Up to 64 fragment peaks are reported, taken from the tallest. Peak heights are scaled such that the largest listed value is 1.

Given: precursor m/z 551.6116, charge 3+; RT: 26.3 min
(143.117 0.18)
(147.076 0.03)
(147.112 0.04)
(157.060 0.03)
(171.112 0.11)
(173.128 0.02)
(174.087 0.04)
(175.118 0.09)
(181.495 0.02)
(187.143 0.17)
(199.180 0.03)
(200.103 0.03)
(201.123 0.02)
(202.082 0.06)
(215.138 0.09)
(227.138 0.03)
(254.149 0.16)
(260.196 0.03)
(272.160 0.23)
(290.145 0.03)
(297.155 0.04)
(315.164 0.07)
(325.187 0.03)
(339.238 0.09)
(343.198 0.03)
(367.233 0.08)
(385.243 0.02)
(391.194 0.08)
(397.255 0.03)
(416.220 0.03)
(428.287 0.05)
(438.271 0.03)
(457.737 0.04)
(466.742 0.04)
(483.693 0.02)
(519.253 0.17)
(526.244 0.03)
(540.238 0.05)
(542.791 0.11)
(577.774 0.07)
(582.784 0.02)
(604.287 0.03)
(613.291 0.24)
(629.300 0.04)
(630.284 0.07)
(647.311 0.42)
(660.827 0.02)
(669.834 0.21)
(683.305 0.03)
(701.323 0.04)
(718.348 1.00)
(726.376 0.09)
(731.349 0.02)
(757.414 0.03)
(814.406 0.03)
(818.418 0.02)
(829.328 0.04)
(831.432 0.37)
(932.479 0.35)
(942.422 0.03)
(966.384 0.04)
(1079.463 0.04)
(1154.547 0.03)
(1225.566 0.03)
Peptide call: NSLIADC(+57.02)GGRPDHLK (confidence 99%)
PTMs: carbamidomethylation on C7; Share of listed intensity explained: 18%; Cleavages seen: 7 of 14; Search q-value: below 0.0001; Protein match: Endonuclease/exonuclease/phosphatase family protein (TGME49_293190, A0A125YFF2); Location: 663-677; Neutral mass: 1651.813 Da
Fragment annotation:
(143.117 0.18) <unassigned>
(147.076 0.03) <unassigned>
(147.112 0.04) <y1>
(157.060 0.03) <unassigned>
(171.112 0.11) <unassigned>
(173.128 0.02) <unassigned>
(174.087 0.04) <a2>
(175.118 0.09) <unassigned>
(181.495 0.02) <unassigned>
(187.143 0.17) <unassigned>
(199.180 0.03) <unassigned>
(200.103 0.03) <unassigned>
(201.123 0.02) <unassigned>
(202.082 0.06) <b2>
(215.138 0.09) <unassigned>
(227.138 0.03) <unassigned>
(254.149 0.16) <unassigned>
(260.196 0.03) <y2>
(272.160 0.23) <unassigned>
(290.145 0.03) <unassigned>
(297.155 0.04) <b3-H2O>
(315.164 0.07) <b3>
(325.187 0.03) <unassigned>
(339.238 0.09) <unassigned>
(343.198 0.03) <unassigned>
(367.233 0.08) <unassigned>
(385.243 0.02) <unassigned>
(391.194 0.08) <unassigned>
(397.255 0.03) <y3>
(416.220 0.03) <unassigned>
(428.287 0.05) <unassigned>
(438.271 0.03) <unassigned>
(457.737 0.04) <unassigned>
(466.742 0.04) <unassigned>
(483.693 0.02) <unassigned>
(519.253 0.17) <unassigned>
(526.244 0.03) <unassigned>
(540.238 0.05) <unassigned>
(542.791 0.11) <unassigned>
(577.774 0.07) <y10(2+)>
(582.784 0.02) <unassigned>
(604.287 0.03) <y11-H2O(2+)>
(613.291 0.24) <y11(2+)>
(629.300 0.04) <unassigned>
(630.284 0.07) <unassigned>
(647.311 0.42) <unassigned>
(660.827 0.02) <y12-H2O(2+)>
(669.834 0.21) <y12(2+)>
(683.305 0.03) <unassigned>
(701.323 0.04) <unassigned>
(718.348 1.00) <unassigned>
(726.376 0.09) <y13(2+)>
(731.349 0.02) <unassigned>
(757.414 0.03) <unassigned>
(814.406 0.03) <unassigned>
(818.418 0.02) <unassigned>
(829.328 0.04) <unassigned>
(831.432 0.37) <unassigned>
(932.479 0.35) <unassigned>
(942.422 0.03) <unassigned>
(966.384 0.04) <unassigned>
(1079.463 0.04) <unassigned>
(1154.547 0.03) <y10>
(1225.566 0.03) <y11>
Probably co-isolated: GLTLAQQTDR, charge 2, m/z 551.80; its peaks: 171.112 is b2; 175.118 is y1; 272.160 is b3; 290.145 is y2; 385.243 is b4; 391.194 is y3; 519.253 is y4; 647.311 is y5; 718.348 is y6; 831.432 is y7; 932.479 is y8

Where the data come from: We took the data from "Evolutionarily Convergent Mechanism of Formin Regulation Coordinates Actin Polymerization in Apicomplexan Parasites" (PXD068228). Source species: Toxoplasma gondii ME49. Sample details: strain: ME49; extract: in-gel tryptic digest. Digested with trypsin. The mass spectrometer was Orbitrap Eclipse.